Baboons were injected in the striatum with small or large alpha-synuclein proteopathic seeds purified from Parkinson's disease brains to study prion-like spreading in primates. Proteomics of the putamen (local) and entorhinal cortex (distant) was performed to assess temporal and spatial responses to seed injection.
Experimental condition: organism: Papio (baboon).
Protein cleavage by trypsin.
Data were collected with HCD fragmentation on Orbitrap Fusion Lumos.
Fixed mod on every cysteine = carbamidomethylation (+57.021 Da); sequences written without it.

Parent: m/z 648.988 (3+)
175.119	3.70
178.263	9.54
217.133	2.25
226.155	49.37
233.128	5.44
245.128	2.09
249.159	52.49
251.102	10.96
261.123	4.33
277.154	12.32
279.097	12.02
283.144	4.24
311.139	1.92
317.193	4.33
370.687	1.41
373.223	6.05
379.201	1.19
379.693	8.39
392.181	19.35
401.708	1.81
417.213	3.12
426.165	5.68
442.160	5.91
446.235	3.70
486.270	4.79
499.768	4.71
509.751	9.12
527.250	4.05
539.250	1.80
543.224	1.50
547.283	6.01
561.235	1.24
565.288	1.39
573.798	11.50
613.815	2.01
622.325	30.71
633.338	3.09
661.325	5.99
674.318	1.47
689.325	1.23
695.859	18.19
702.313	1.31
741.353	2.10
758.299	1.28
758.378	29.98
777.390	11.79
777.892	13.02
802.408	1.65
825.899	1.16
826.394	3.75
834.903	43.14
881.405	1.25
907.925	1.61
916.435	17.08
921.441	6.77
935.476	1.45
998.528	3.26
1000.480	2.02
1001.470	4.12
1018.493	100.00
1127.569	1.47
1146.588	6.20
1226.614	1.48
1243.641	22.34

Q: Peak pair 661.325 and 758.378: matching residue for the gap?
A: With a residue mass of 97.053, proline (P) matches the gap of 97.053.

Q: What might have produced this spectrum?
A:
1. LYDYFPKPYPNTEAAR [0.99]

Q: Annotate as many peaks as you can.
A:
m/z 175.119: y1
m/z 317.193: y3
m/z 446.235: y4
m/z 547.283: y5
m/z 661.325: y6
m/z 758.378: y7
m/z 379.693: y7^2+
m/z 921.441: y8
m/z 1018.493: y9
m/z 509.751: y9^2+
m/z 1146.588: y10
m/z 573.798: y10^2+
m/z 1243.641: y11
m/z 622.325: y11^2+
m/z 695.859: y12^2+
m/z 777.390: y13^2+
m/z 834.903: y14^2+
m/z 916.435: y15^2+
m/z 277.154: b2
m/z 392.181: b3
m/z 702.313: b5
m/z 741.353: y7-NH3
m/z 370.687: y7-H2O^2+
m/z 1000.480: y9-H2O
m/z 1001.470: y9-NH3
m/z 565.288: y10-NH3^2+
m/z 1226.614: y11-NH3
m/z 613.815: y11-NH3^2+
m/z 825.899: y14-H2O^2+
m/z 826.394: y14-NH3^2+
m/z 907.925: y15-NH3^2+
m/z 249.159: a2
m/z 674.318: a5
m/z 217.133: int. FP-CO
m/z 226.155: int. PK
m/z 233.128: int. PY-CO
m/z 245.128: int. FP
m/z 251.102: int. YD-CO
m/z 261.123: int. PY
m/z 279.097: int. YD
m/z 283.144: int. YF-CO
m/z 311.139: int. YF
m/z 373.223: int. FPK
m/z 426.165: int. DYF
m/z 442.160: int. YDY
m/z 486.270: int. PKPY
m/z 777.892: y13^2+ 13C

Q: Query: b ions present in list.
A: b2, b3 and b5.

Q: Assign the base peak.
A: The signal at m/z 1018.493 corresponds to y9, namely the last 9 residues (PYPNTEAAR), charge 1+.

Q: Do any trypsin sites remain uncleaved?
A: The peptide contains none.

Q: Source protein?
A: Cytochrome c1, heme protein, mitochondrial (CYC1, A0A8I5NVF4, Papio anubis), residues 171 to 186.